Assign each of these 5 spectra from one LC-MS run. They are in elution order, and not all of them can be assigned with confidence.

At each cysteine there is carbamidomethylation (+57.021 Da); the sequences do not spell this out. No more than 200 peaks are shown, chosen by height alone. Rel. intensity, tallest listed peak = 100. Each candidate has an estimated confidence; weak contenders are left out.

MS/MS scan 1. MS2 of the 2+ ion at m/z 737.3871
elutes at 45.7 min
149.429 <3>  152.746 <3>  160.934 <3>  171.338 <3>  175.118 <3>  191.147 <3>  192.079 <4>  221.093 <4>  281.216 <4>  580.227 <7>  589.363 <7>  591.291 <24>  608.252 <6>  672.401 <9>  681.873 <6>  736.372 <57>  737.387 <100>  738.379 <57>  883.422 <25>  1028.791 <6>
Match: unknown

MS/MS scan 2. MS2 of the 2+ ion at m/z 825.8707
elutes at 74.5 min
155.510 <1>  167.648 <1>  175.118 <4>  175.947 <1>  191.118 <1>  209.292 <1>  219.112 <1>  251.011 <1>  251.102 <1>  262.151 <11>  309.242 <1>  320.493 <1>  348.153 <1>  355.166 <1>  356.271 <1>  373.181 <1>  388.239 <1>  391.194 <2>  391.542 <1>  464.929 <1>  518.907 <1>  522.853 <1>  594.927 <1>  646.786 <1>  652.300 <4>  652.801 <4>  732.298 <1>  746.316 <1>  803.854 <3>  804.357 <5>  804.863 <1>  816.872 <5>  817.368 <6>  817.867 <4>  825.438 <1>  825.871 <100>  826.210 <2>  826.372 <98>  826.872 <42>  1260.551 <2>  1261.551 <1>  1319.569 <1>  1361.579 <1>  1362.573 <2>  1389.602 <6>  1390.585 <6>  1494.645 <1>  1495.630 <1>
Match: no reliable match

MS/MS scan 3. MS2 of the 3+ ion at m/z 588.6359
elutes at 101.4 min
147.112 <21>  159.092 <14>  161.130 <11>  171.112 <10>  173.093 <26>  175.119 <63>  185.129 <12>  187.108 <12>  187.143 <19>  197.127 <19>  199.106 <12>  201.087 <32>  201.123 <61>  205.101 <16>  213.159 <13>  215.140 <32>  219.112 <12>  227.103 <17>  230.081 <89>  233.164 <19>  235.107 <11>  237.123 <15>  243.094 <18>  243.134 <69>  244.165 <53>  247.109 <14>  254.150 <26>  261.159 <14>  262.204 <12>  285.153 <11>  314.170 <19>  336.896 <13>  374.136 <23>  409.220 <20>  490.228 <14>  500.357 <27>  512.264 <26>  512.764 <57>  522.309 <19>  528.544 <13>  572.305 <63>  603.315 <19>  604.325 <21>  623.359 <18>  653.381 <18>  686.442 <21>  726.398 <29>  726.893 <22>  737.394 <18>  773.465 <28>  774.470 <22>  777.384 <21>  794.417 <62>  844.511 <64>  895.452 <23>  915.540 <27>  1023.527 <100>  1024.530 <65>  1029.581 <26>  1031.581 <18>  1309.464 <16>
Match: AELEALNPGSELHLDR (leaning, 80%)
Fragment assignments: 175.119 [y1] | 1023.527 [y9] | 512.264 [y9 2+] | 201.087 [b2] | 314.170 [b3] | 895.452 [b9] | 173.093 [a2] | 1024.530 [y9 isotope]

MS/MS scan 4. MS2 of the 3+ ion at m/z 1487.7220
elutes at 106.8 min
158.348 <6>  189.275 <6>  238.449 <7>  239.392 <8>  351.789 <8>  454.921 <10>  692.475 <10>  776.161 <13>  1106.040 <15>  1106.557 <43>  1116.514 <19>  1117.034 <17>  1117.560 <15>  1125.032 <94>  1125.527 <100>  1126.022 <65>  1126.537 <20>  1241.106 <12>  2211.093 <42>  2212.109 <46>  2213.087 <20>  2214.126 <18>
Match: unknown

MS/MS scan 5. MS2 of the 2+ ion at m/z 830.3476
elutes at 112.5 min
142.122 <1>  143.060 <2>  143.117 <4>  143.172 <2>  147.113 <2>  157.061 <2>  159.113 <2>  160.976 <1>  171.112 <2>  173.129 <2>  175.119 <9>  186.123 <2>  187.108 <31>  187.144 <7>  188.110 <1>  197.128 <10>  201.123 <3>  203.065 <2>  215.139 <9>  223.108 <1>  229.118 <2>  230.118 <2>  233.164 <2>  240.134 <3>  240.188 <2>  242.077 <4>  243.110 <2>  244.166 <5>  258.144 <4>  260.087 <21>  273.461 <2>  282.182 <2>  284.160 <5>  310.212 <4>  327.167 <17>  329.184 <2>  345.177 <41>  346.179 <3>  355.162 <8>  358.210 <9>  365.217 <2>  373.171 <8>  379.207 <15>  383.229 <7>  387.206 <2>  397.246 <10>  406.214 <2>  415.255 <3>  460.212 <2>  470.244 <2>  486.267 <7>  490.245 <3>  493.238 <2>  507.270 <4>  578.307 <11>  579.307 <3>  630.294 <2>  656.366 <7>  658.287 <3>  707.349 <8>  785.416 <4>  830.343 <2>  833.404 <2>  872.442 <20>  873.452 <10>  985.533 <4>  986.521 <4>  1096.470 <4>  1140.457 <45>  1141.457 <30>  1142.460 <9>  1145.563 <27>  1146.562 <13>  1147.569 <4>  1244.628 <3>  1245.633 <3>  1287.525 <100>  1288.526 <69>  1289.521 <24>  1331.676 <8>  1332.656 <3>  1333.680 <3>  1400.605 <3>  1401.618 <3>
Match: none found
Some peaks fit a peptide that may have been co-isolated: ITLSVCLSEAVQNPK/2 at m/z 829.94, with 147.113 [y1] | 215.139 [b2] | 244.166 [y2] | 358.210 [y3] | 415.255 [b4] | 486.267 [y4] | 785.416 [y7] | 872.442 [y8] | 985.533 [y9] | 1145.563 [y10] | 1244.628 [y11]

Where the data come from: The study tests whether the histone-fold protein Bd0055 is an abundant chromatin component in the predatory bacterium Bdellovibrio bacteriovorus. Label-free proteomics was done on whole cell extracts of attack-phase cells and on sucrose-gradient fractions (soluble top fraction versus nucleoid fraction) to measure protein abundance and nucleoid enrichment. This deposit holds whole cell extract runs and top-fraction runs, each in duplicate. Sample conditions: organism: Bdellovibrio bacteriovorus; material: cells; extract: whole cell extract; method: Q Exactive, HCD, 120 min gradient. Proteins were proteolysed with trypsin. Fragmentation by HCD.